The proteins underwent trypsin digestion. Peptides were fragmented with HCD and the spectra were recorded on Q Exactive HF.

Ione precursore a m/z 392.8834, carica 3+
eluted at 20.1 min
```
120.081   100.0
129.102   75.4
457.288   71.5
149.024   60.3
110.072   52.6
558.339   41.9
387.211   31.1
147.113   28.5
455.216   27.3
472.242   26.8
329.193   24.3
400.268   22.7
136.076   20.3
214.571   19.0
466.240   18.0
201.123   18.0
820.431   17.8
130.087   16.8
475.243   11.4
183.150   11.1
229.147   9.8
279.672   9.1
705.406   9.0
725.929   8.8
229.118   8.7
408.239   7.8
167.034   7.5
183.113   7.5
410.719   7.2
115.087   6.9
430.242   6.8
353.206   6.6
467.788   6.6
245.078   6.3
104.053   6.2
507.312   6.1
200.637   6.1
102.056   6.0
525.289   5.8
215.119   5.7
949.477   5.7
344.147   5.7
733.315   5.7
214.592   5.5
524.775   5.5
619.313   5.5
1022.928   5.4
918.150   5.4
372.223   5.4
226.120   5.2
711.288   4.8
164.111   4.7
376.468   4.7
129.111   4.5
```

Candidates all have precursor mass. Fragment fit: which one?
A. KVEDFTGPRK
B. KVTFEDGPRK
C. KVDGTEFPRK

A fits best.

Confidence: 0.99
Explained peaks: 147.113 [y1], 400.268 [y3], 200.637 [y3²⁺], 457.288 [y4], 229.147 [y4²⁺], 558.339 [y5], 279.672 [y5²⁺], 705.406 [y6], 353.206 [y6²⁺], 820.431 [y7], 410.719 [y7²⁺], 949.477 [y8], 475.243 [y8²⁺], 524.775 [y9²⁺], 472.242 [b4], 619.313 [b5], 129.102 [y1-H2O], 130.087 [y1-NH3], 466.240 [y8-H2O²⁺], 455.216 [b4-NH3], 387.211 [precursor-NH3³⁺], 201.123 [internal VE-CO], 229.118 [internal VE], 245.078 [internal ED], 344.147 [internal VED], 102.056 [immonium E], 120.081 [immonium F]